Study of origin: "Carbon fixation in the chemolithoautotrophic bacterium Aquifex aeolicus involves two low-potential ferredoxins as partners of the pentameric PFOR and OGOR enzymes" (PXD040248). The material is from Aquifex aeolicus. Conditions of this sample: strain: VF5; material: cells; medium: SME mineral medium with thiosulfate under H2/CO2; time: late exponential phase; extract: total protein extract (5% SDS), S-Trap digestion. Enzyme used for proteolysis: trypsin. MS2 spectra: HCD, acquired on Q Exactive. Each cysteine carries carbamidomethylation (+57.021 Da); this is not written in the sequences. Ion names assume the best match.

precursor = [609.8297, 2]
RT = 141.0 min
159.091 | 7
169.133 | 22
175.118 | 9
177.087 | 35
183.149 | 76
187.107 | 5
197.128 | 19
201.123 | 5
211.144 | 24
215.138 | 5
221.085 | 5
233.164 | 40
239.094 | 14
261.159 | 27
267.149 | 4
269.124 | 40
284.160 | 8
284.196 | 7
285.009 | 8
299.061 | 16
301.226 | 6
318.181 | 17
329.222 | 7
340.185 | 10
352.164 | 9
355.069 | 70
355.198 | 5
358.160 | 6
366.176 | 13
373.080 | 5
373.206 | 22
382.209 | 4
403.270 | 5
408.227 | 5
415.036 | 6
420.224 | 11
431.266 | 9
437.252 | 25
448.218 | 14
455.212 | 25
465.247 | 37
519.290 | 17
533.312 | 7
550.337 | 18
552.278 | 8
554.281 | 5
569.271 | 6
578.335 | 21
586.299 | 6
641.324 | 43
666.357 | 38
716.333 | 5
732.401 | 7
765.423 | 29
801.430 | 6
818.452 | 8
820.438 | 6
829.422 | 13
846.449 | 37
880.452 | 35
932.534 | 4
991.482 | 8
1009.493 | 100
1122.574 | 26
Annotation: 177.09 y(2) +SA, 373.21 y(4) +PV, 641.32 y(7) +PGN, 261.16 b(2) +LF, 408.23 b(3) +F, 465.25 b(4) +G, 578.34 b(5) +L, 732.40 b(7) +PG, 846.45 b(8) +N, 355.20 y(4)-H2O, 829.42 b(8)-NH3, 233.16 a(2), 437.25 a(4), 550.34 a(5), 818.45 a(8), 269.12 int(PGN), 284.16 int(PVS), 318.18 int(FGL), 352.16 int(FFG), 366.18 int(PGNP), 382.21 int(LPGN), 552.28 int(PGNPVS)
Rank 1: LFFGLPGNPVSA
Reliability: 99%
Modified residues: none
Calculated monoisotopic mass: 1217.6445 Da
Error: +0.3 ppm
Explained intensity: 39%
Backbone bonds with an ion: 7 of 11
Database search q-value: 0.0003
From protein: Molybdopterin molybdenumtransferase (moeA1, O66448)
Observed mass: 1217.645 Da
Termini: one end was not made by the enzyme
Stretches of unproven order: L1-F2, P6-G7, P9-V10, S11-A12